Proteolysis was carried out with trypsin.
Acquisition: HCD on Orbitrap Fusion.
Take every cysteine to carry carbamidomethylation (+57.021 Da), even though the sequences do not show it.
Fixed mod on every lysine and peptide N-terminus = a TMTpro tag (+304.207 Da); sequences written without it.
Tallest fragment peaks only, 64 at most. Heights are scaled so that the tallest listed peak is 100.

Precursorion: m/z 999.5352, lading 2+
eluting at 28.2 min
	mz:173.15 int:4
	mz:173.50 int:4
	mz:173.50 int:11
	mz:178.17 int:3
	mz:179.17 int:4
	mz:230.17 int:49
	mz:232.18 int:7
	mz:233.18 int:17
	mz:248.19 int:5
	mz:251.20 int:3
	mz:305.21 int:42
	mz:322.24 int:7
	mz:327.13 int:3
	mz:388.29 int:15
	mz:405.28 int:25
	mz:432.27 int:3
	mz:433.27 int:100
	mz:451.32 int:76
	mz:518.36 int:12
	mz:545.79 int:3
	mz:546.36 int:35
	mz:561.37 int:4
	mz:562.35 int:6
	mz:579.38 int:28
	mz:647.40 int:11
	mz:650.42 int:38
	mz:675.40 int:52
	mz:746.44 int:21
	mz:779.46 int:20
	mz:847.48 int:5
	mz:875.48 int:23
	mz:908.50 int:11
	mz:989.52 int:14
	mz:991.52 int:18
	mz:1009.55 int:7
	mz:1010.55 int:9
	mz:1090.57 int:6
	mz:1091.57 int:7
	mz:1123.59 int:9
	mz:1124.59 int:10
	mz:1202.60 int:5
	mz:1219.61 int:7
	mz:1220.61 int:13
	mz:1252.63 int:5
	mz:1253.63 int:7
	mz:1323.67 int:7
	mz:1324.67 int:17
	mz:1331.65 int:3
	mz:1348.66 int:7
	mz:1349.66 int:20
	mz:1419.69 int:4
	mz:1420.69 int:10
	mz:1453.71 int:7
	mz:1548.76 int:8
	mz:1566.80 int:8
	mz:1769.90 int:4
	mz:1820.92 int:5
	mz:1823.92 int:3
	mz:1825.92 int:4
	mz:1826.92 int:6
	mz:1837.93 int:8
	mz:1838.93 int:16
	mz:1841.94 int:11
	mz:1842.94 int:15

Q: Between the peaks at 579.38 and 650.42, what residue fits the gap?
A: The gap equals 71.04 and corresponds to alanine (A), which has a residue mass of 71.04.

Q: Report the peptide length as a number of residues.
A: 12 amino acid residues.

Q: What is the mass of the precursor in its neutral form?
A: From (m/z − 1.00728) × 2 we get 1997.056 Da.

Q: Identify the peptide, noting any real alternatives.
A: QLEAENTEEAQK (0.99)

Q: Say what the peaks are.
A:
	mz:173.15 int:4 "?"
	mz:173.50 int:4 "?"
	mz:173.50 int:11 "?"
	mz:178.17 int:3 "?"
	mz:179.17 int:4 "?"
	mz:230.17 int:49 "?"
	mz:232.18 int:7 "?"
	mz:233.18 int:17 "?"
	mz:248.19 int:5 "?"
	mz:251.20 int:3 "?"
	mz:305.21 int:42 "intact tag"
	mz:322.24 int:7 "?"
	mz:327.13 int:3 "?"
	mz:388.29 int:15 "?"
	mz:405.28 int:25 "a1"
	mz:432.27 int:3 "?"
	mz:433.27 int:100 "b1"
	mz:451.32 int:76 "y1"
	mz:518.36 int:12 "a2"
	mz:545.79 int:3 "?"
	mz:546.36 int:35 "b2"
	mz:561.37 int:4 "y2-H2O"
	mz:562.35 int:6 "y2-NH3"
	mz:579.38 int:28 "y2"
	mz:647.40 int:11 "a3"
	mz:650.42 int:38 "y3"
	mz:675.40 int:52 "b3"
	mz:746.44 int:21 "b4"
	mz:779.46 int:20 "y4"
	mz:847.48 int:5 "a5"
	mz:875.48 int:23 "b5"
	mz:908.50 int:11 "y5"
	mz:989.52 int:14 "b6"
	mz:991.52 int:18 "?"
	mz:1009.55 int:7 "y6"
	mz:1010.55 int:9 "?"
	mz:1090.57 int:6 "b7"
	mz:1091.57 int:7 "b7 isotope"
	mz:1123.59 int:9 "y7"
	mz:1124.59 int:10 "y7 isotope"
	mz:1202.60 int:5 "?"
	mz:1219.61 int:7 "b8"
	mz:1220.61 int:13 "?"
	mz:1252.63 int:5 "y8"
	mz:1253.63 int:7 "y8 isotope"
	mz:1323.67 int:7 "y9"
	mz:1324.67 int:17 "?"
	mz:1331.65 int:3 "?"
	mz:1348.66 int:7 "b9"
	mz:1349.66 int:20 "?"
	mz:1419.69 int:4 "b10"
	mz:1420.69 int:10 "?"
	mz:1453.71 int:7 "?"
	mz:1548.76 int:8 "?"
	mz:1566.80 int:8 "?"
	mz:1769.90 int:4 "?"
	mz:1820.92 int:5 "?"
	mz:1823.92 int:3 "?"
	mz:1825.92 int:4 "?"
	mz:1826.92 int:6 "?"
	mz:1837.93 int:8 "?"
	mz:1838.93 int:16 "?"
	mz:1841.94 int:11 "?"
	mz:1842.94 int:15 "?"

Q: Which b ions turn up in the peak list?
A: b1, b2, b3, b4, b5, b6, b7, b8, b9 and b10.